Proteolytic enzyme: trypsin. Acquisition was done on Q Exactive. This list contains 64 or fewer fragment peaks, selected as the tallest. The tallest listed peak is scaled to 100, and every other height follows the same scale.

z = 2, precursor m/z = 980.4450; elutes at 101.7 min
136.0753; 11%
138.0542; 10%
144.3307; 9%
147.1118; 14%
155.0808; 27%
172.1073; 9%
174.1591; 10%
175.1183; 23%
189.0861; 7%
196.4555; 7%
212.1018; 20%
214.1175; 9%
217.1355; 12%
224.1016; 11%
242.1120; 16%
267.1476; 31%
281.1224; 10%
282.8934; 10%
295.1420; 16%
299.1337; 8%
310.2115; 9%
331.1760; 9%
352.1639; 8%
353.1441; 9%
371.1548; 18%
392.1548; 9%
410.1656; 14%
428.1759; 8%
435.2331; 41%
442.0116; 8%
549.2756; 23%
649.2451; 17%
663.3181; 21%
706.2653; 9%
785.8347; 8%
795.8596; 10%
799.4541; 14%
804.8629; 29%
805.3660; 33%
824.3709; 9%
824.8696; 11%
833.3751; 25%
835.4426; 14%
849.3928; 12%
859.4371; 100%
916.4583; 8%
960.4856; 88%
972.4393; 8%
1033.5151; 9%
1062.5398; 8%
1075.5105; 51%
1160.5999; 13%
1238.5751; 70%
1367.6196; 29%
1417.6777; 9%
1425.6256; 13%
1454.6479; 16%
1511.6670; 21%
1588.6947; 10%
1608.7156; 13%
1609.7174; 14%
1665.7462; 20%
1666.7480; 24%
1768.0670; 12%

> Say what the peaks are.
| m/z | ion |
|---|---|
| 175.1183 | y(1) |
| 435.2331 | y(3) |
| 549.2756 | y(4) |
| 663.3181 | y(5) |
| 859.4371 | y(7) |
| 960.4856 | y(8) |
| 1075.5105 | y(9) |
| 1238.5751 | y(10) |
| 1367.6196 | y(11) |
| 1454.6479 | y(12) |
| 1511.6670 | y(13) |
| 1608.7156 | y(14) |
| 804.8629 | y(14)++ |
| 1665.7462 | y(15) |
| 833.3751 | y(15)++ |
| 295.1420 | b(2) |
| 352.1639 | b(3) |
| 795.8596 | y(14)-H2O++ |
| 824.3709 | y(15)-H2O++ |
| 824.8696 | y(15)-NH3++ |
| 267.1476 | a(2) |
| 155.0808 | int GP |
| 212.1018 | int NP |
| 214.1175 | int VN |
| 224.1016 | int PGS-H2O |
| 242.1120 | int PGS |
| 299.1337 | int GPGS |
| 371.1548 | int PGSE |
| 649.2451 | int PGSEYD |
| 136.0753 | immonium Y |
| 805.3660 | y(14)++ isotope |
| 1609.7174 | y(14) isotope |
| 1666.7480 | y(15) isotope |

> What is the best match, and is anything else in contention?
FFGPGSEYDTPVNNPYR
Posterior probability: 0.99